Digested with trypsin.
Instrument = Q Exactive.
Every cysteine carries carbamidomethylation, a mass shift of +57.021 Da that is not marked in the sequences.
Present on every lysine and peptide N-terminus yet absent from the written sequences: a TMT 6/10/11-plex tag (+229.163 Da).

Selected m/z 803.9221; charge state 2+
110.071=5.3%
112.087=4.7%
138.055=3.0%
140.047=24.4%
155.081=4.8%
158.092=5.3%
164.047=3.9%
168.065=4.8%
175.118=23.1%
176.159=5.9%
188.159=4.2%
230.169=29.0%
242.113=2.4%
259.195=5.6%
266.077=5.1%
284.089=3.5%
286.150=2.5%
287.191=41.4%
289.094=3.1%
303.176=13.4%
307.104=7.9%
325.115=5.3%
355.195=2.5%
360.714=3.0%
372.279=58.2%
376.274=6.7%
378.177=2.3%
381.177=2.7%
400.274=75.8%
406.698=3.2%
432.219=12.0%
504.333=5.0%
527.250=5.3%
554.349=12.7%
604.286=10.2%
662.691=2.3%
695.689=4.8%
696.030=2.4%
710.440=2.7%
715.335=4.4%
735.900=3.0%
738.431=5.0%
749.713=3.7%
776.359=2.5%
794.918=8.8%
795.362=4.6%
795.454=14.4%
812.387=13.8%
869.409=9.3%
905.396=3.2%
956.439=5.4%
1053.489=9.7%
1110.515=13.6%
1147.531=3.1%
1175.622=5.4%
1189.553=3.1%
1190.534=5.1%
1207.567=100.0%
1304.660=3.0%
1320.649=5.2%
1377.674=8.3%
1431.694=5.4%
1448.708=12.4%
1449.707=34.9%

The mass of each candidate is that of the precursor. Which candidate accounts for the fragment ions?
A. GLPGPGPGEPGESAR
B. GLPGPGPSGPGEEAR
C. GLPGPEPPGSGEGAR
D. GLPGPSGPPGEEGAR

D: GLPGPSGPPGEEGAR. The counts of b and y ions that match are 11 for A, 12 for B, 15 for C and 21 for D.

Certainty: confident, 99%
Annotation:
175.12,y1
303.18,y3
432.22,y4
715.34,y7
812.39,y8
406.70,y8++
869.41,y9
956.44,y10
1053.49,y11
527.25,y11++
1110.52,y12
1207.57,y13
604.29,y13++
1320.65,y14
287.19,b1
400.27,b2
554.35,b4
738.43,b6
795.45,b7
1175.62,b11
1304.66,b12
158.09,y1-NH3
286.15,y3-NH3
795.36,y8-NH3
1189.55,y13-H2O
1190.53,y13-NH3
259.20,a1
372.28,a2
710.44,a6
794.92,precursor-H2O++
155.08,int(PG)
242.11,int(GPS)
381.18,int(PPGE)
112.09,Imm-R-NH3
230.17,tag ion